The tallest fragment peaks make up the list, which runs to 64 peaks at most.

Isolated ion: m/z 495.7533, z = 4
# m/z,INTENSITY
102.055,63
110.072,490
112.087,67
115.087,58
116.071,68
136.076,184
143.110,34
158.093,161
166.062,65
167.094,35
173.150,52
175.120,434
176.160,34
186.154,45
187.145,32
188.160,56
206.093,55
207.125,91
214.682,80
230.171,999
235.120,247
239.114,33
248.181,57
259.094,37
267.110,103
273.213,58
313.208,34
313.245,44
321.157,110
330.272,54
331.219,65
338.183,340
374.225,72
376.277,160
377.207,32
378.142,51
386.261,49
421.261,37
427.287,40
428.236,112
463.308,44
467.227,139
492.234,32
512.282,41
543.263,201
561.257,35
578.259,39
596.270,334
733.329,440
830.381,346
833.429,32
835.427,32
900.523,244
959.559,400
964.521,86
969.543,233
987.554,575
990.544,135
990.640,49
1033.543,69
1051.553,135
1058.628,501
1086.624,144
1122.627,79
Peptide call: (tmt)-M(ox)DDK(tmt)SVPHEEYR (99%)
Elemental formula: C79[13C]8H136N20[15N]2O28S
Calculated monoisotopic mass: 1978.9824 Da
Precursor error: +0.8 ppm
Share of listed intensity explained: 63%
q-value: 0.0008
Organism: Homo sapiens
Residues the ladder does not order: D3-K4
Annotation:
102.055: immonium E
110.072: immonium H
112.087: immonium R-NH3
136.076: immonium Y
158.093: y1-NH3
175.120: y1
230.171: cleaved tag
321.157: y2-NH3
338.183: y2
377.207: b1
428.236: b2-CH4SO
467.227: y3
492.234: b2
543.263: b3-CH4SO
578.259: y4-H2O
596.270: y4
733.329: y5
830.381: y6
900.523: b4-CH4SO
964.521: b4
987.554: b5-CH4SO
1033.543: b5-H2O
1051.553: b5
1086.624: b6-CH4SO

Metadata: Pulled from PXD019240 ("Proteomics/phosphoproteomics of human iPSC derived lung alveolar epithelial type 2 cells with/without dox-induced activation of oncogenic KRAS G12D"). Source species: Homo sapiens. The sample: strain: iPSC line with NKX2-1 GFP and SFTPC tdTomato reporters; material: iPSC-derived alveolar epithelial type 2 cells; genotype: doxycycline-inducible KRAS G12D in AAVS1; extract: whole proteome; tmt mix: doxycycline vs vehicle. The digest was prepared with trypsin. Which instrument? Q Exactive HF-X. Note that fragments of known charge are reported as if singly charged.